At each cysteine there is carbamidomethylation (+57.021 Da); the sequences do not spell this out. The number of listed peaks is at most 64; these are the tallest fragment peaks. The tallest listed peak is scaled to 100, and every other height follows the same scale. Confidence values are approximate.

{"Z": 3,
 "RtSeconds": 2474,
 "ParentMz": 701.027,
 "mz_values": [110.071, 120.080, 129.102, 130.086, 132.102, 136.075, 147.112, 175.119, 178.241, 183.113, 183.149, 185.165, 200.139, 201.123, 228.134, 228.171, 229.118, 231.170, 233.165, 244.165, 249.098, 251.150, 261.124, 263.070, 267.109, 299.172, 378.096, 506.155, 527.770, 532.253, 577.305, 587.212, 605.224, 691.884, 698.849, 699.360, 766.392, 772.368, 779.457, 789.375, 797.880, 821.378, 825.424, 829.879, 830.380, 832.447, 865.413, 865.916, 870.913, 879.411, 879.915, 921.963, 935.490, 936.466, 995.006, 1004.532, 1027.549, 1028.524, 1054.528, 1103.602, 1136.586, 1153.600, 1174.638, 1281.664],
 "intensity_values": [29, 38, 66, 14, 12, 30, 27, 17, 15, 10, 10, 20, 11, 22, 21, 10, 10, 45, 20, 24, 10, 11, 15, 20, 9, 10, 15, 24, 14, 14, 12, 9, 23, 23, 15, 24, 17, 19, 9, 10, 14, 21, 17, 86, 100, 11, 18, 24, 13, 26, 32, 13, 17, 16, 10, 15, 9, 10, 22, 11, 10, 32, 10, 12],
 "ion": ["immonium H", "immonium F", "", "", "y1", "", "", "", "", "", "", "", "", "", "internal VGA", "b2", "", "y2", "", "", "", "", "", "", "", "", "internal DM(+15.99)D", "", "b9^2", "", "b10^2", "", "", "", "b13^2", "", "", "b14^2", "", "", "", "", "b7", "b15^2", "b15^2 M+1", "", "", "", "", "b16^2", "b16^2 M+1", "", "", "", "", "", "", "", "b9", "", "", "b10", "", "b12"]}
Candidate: VKHPSEFTQVGADM(+15.99)DVIVL
Posterior probability: 99%
Runners-up: none close
Mods: oxidation on M14; Calculated mass: 2100.0561 Da; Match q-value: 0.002; Cleavage: one end was not made by the enzyme; Order taken from the database: V1-K2, H3-F7, T8-Q9, G11-A12

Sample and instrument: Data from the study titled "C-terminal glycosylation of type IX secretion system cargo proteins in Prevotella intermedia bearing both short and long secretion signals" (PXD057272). Species sampled: Prevotella intermedia ATCC 25611 = DSM 20706. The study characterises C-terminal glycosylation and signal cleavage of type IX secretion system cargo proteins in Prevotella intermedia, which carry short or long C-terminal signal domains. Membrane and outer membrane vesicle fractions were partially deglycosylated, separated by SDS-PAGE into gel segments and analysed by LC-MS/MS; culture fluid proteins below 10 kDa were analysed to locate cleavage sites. Experimental condition: strain: ATCC 25611; medium: brain-heart infusion and tryptic soy broth with hemin, vitamin K and cysteine; time: 24 h growth. The peptides result from digestion with trypsin. MS instrument: Orbitrap Fusion Lumos.